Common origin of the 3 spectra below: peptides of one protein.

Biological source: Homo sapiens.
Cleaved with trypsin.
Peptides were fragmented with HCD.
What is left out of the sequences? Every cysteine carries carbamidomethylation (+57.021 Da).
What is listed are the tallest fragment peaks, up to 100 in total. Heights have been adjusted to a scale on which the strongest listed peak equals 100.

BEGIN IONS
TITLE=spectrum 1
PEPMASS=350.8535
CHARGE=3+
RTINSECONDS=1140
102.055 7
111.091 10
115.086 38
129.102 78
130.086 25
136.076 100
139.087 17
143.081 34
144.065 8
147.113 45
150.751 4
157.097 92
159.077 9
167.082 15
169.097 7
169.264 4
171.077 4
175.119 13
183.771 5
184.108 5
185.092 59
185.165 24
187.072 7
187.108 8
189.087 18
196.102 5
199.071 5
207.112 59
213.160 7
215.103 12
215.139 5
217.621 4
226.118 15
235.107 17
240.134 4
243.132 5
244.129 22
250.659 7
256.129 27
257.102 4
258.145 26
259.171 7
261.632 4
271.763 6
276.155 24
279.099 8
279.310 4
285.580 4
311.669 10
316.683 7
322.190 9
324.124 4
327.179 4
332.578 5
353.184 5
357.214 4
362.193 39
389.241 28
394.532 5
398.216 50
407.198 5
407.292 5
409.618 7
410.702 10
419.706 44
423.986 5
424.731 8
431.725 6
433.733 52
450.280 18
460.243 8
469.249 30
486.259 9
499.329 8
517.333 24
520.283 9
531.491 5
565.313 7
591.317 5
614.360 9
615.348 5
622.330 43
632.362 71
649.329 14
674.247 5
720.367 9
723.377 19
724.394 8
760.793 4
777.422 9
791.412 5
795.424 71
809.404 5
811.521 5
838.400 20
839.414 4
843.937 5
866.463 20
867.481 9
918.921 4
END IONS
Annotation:
147.113: y(1) +K
276.155: y(2) +E
389.241: y(3) +L
517.333: y(4) +K
259.171: y(4)^2
632.362: y(5) +D
316.683: y(5)^2
795.424: y(6) +Y
398.216: y(6)^2
866.463: y(7) +A
433.733: y(7)^2
469.249: y(8)^2 +A
185.092: b(2) +(+42.01)-AA
256.129: b(3) +A
129.102: y(1)-H2O
130.086: y(1)-NH3
258.145: y(2)-H2O
499.329: y(4)-H2O
250.659: y(4)-NH3^2
424.731: y(7)-H2O^2
460.243: y(8)-H2O^2
167.082: b(2)-H2O
157.097: a(2)
115.086: internal-AA-CO
143.081: internal-AA
207.112: internal-AY-CO
215.139: internal-LE-CO
235.107: internal-AY
243.132: internal-LE
244.129: internal-DK
279.099: internal-YD
357.214: internal-DKL
486.259: internal-DKLE
102.055: immonium E
136.076: immonium Y
Peptide call: (+42.01)-AAAYDKLEK - near certain, 99%

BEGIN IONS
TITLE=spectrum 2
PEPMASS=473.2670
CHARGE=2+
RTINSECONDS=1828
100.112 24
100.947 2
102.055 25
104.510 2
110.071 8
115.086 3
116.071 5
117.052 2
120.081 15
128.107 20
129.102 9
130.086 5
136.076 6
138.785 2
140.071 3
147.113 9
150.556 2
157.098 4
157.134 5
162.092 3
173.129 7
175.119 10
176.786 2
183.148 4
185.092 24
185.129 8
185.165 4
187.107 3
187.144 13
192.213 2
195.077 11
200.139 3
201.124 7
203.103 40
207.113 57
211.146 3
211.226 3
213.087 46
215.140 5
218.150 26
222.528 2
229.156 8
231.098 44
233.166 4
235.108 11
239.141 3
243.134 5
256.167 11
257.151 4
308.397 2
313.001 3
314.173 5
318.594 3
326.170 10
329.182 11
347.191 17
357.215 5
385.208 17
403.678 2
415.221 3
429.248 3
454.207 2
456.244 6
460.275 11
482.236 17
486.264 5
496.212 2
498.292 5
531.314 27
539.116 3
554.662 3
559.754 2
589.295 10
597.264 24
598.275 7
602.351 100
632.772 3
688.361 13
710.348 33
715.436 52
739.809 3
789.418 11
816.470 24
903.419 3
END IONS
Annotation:
147.113: y(1) +K
218.150: y(2) +A
347.191: y(3) +E
460.275: y(4) +L
531.314: y(5) +A
602.351: y(6) +A
715.436: y(7) +I
231.098: b(2) +(+42.01)-ST
415.221: b(4) +IA
129.102: y(1)-H2O
130.086: y(1)-NH3
200.139: y(2)-H2O
201.124: y(2)-NH3
329.182: y(3)-H2O
213.087: b(2)-H2O
326.170: b(3)-H2O
102.055: a(1)
203.103: a(2)
157.134: internal-IA-CO
185.129: internal-IA
187.144: internal-TI-CO
215.140: internal-TI
243.134: internal-LE
256.167: internal-IAA
314.173: internal-ALE
357.215: internal-TIAA
385.208: internal-AALE
Peptide call: (+42.01)-STIAALEAK - near certain, 99%

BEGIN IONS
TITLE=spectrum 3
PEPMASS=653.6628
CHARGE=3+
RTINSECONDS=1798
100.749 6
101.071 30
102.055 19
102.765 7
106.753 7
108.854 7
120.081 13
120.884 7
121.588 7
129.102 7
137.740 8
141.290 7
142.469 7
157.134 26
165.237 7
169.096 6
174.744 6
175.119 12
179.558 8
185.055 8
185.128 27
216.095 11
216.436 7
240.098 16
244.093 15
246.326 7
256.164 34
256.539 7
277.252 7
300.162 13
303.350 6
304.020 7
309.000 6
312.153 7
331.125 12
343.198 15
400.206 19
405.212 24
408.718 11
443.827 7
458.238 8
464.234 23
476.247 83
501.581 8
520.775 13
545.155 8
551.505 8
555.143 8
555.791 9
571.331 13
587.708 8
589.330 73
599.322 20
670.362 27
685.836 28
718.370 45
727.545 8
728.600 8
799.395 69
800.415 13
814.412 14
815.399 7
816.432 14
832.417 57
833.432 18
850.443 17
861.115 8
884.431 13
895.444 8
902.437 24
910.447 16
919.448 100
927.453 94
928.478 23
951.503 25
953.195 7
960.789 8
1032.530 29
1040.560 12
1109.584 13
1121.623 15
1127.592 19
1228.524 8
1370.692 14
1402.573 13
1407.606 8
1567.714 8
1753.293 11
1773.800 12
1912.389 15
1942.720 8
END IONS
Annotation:
175.119: y(1) +R
405.212: y(3) +TE
476.247: y(4) +A
589.330: y(5) +L
718.370: y(6) +E
832.417: y(7) +N
919.448: y(8) +S
1032.530: y(9) +L
343.198: b(3) +(+42.01)-KAT
599.322: b(5) +QQ
300.162: b(5)^2
670.362: b(6) +A
799.395: b(7) +E
400.206: b(7)^2
927.453: b(8) +Q
464.234: b(8)^2
520.775: b(9)^2 +L
1127.592: b(10) +S
685.836: b(12)^2 +NE
458.238: y(4)-H2O
571.331: y(5)-H2O
814.412: y(7)-H2O
815.399: y(7)-NH3
902.437: y(8)-NH3
884.431: b(16)-NH3^2
157.134: internal-LA-CO
185.128: internal-LA
244.093: internal-NE
331.125: internal-SNE
101.071: immonium Q
102.055: immonium E
Peptide call: (+42.01)-KATQQAEQLSNELATER - near certain, 99%

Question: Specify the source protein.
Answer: Myosin-11 (MYH11, P35749).